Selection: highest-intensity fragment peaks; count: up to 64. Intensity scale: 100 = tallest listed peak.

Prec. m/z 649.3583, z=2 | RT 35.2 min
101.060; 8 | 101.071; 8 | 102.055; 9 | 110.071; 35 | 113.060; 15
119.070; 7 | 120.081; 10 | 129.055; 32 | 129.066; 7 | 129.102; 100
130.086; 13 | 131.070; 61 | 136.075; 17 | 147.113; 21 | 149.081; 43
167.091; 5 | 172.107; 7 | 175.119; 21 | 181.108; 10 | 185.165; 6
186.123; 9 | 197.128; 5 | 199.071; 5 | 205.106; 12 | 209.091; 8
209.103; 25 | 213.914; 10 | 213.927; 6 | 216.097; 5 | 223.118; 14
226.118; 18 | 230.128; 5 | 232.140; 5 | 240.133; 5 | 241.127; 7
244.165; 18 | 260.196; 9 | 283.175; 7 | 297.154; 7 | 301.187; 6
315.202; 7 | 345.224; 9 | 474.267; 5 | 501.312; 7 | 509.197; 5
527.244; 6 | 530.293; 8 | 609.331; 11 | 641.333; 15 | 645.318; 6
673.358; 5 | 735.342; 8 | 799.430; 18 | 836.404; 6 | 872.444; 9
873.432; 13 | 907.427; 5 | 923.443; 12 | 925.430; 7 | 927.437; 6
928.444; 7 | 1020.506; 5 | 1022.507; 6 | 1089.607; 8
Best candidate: HASQETVATILK
Probability: 90%
Modifications: none | Calculated monoisotopic mass: 1296.7038 Da | Precursor error: -1.3 ppm | Matched intensity: 32% | Protein: InaD-like protein (Patj, Q63ZW7) | Residues: 1625-1636 | Species: Mus musculus
Annotation: 101.071 [imm. Q]; 102.055 [imm. E]; 110.071 [imm. H]; 129.102 [y1-H2O+]; 130.086 [y1-NH3+]; 147.113 [y1+]; 181.108 [a2+]; 209.103 [b2+]; 260.196 [y2+]; 735.342 [b7-H2O+]; 907.427 [b9-H2O+]; 925.430 [b9+]; 1020.506 [b10-H2O+]; 1089.607 [y10+]

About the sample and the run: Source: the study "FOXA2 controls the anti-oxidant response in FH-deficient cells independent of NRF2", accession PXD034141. Sample organism: Mus musculus. The sample: strain: Fh1fl/fl cell line; material: cells; genotype: wild type (Fh1 floxed); time: 48 hours culture; extract: RIME immunoprecipitation, on-bead tryptic digest. Enzymatic digestion was performed using trypsin. Instrument used: Q Exactive HF. Fragmentation used: HCD.